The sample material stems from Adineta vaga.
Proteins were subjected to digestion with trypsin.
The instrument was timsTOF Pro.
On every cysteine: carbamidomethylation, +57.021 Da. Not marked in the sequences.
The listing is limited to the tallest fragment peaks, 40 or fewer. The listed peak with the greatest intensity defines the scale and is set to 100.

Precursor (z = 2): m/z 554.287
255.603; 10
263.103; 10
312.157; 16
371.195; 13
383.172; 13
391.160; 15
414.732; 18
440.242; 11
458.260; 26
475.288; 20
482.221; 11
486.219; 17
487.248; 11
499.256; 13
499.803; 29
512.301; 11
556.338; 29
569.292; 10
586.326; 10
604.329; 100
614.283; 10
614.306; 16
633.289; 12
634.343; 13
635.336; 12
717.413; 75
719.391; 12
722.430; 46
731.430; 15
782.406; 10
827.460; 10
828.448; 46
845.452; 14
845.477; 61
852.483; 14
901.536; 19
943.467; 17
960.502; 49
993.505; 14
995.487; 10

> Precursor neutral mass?
Evaluating 2 × (m/z − 1.00728) gives 1106.559 Da.

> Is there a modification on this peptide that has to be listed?
Nope.

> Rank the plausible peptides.
FDQIEQISK (high, 99%)

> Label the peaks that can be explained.
263.103 is b2; 371.195 is internal-QIE; 391.160 is b3; 414.732 is y7-NH3++; 458.260 is y4-NH3; 475.288 is y4; 486.219 is internal-DQIE; 586.326 is y5-H2O; 604.329 is y5; 633.289 is b5; 717.413 is y6; 827.460 is y7-H2O; 828.448 is y7-NH3; 845.477 is y7; 960.502 is y8

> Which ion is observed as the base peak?
m/z 604.329 = y5; the last 5 residues (EQISK), charge 1+.

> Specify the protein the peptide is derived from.
Uncharacterized protein (EDS130_LOCUS11460, A0A815RS00, Adineta ricciae), residues 124 to 132 (other genes whose proteins hold it: 8).

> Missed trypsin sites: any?
No, none.

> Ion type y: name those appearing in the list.
y4, y5, y6, y7 and y8.